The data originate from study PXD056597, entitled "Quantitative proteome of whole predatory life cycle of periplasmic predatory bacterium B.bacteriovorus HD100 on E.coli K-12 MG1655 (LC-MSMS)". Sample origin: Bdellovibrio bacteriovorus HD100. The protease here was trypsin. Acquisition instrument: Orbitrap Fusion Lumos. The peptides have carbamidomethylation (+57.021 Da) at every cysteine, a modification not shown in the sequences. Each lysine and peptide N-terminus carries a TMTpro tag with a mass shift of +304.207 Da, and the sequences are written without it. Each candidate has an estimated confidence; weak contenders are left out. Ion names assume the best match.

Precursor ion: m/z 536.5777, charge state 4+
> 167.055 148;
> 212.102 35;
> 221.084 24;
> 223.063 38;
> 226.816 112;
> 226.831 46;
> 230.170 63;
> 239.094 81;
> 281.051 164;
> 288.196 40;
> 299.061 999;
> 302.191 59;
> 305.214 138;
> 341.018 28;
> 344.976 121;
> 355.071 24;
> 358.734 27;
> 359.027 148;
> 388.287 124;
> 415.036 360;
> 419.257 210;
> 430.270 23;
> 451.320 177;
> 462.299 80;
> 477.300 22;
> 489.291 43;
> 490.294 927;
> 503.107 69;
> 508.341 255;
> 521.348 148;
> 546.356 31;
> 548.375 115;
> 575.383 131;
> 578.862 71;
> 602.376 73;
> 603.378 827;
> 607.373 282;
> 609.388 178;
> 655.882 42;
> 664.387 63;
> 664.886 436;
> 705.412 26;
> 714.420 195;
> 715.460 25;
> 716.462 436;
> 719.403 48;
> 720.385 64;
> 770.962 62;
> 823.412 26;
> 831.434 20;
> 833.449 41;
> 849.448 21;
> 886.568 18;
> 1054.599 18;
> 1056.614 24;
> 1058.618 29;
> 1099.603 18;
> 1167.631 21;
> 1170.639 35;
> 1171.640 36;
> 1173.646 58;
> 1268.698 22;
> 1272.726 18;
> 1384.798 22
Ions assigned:
y1+ 451.320
y2+ 508.341
y3+ 609.388
y4++ 521.348
y5++ 578.862
y6++ 607.373
y7++ 664.886
y8++ 714.420
y9++ 770.962
b1+ 419.257
b2+ 490.294
b3+ 603.378
b4+ 716.462
y7-H2O++ 655.882
y8-H2O++ 705.412
a2+ 462.299
a3+ 575.383
internal-DGDK 720.385
tag ion 305.214
What it could be:
* NAILVDGDKTGK [almost certain, 99%]
PTMs: only the fixed ones; Elemental formula: C76[13C]21H166N18[15N]6O28; Share of listed intensity explained: 57%; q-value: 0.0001; From protein: 4-hydroxyphenylpyruvate dioxygenase (Bd3543, Q6MHJ8); Protein's organism: Bdellovibrio bacteriovorus